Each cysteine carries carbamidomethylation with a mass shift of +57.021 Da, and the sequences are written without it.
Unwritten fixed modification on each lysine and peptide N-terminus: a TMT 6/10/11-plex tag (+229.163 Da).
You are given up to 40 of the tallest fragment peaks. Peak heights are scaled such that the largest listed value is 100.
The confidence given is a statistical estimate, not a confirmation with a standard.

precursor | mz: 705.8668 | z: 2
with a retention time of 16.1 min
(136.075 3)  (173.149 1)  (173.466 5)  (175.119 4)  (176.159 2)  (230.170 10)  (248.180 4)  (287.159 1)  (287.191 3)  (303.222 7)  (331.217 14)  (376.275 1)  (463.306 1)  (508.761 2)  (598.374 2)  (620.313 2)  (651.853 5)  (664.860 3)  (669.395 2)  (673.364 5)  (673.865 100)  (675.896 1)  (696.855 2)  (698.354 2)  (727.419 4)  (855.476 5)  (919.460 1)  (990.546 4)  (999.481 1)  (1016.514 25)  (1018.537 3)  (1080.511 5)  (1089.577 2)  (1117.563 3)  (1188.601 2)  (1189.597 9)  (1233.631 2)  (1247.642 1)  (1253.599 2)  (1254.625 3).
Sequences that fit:
1. TPGLEQYAM[Oxidation]R, 99%
Mods: oxidation on M9; Chemical formula: C58[13C]4H100N15[15N]O19S; Matched intensity: 76%; Species: Chaetomium thermophilum; Neutral mass: 1409.719 Da; Order not shown by the fragments: P2-L4
Matched peaks:
- 175.119: y1
- 1080.511: y9
- 331.217: b1
- 598.374: b4
- 727.419: b5
- 855.476: b6
- 1018.537: b7
- 1089.577: b8
- 620.313: y5-CH4SO
- 919.460: y8-CH4SO
- 1016.514: y9-CH4SO
- 303.222: a1
- 990.546: a7
- 673.865: precursor-CH4SO(2+)
- 696.855: precursor-H2O(2+)
- 136.075: immonium Y
- 230.170: cleaved tag

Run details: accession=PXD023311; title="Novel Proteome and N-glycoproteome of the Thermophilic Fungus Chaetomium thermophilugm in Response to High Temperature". The sample was obtained from Thermochaetoides thermophila. Recorded for this sample: strain: CGMCC 3.17990; material: mycelium; medium: CCM medium; time: 3 days growth; temperature: 30, 50 and 55 °C mixed in one TMT set; fraction: 3. Proteins were digested with trypsin. Measured on Q Exactive Plus (HCD).